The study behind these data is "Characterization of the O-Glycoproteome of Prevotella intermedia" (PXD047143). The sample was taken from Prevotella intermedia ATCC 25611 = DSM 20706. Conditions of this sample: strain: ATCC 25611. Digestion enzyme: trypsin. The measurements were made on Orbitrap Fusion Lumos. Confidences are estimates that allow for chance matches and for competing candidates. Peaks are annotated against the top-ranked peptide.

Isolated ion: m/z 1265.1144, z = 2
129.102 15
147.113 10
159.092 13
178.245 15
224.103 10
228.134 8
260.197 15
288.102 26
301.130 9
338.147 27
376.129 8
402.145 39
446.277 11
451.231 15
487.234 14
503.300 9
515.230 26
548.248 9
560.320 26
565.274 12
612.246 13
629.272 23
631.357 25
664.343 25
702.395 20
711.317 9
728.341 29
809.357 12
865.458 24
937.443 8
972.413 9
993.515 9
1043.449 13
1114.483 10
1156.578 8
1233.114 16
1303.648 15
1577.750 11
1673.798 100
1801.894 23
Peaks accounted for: y1 (147.113); y2 (260.197); y3 (446.277); y4 (503.300); y5 (560.320); y6 (631.357); y7 (702.395); y8 (865.458); y9 (993.515); y10 (1156.578); y11 (1303.648); y15 (1673.798); y16 (1801.894); b2 (288.102); b3 (402.145); b4 (515.230); b5 (629.272); b6 (728.341); y1-H2O (129.102); b5-NH3 (612.246); b6-NH3 (711.317); a4 (487.234); internal NL (228.134); internal GGW (301.130); W immonium (159.092)
Top candidate: [+42.0106]-NMNLNVKPGTDFYQYAAGGWLK, 90%
Formula: C116H169N29O33S; Calculated monoisotopic mass: 2528.2158 Da; Share of listed intensity explained: 72%; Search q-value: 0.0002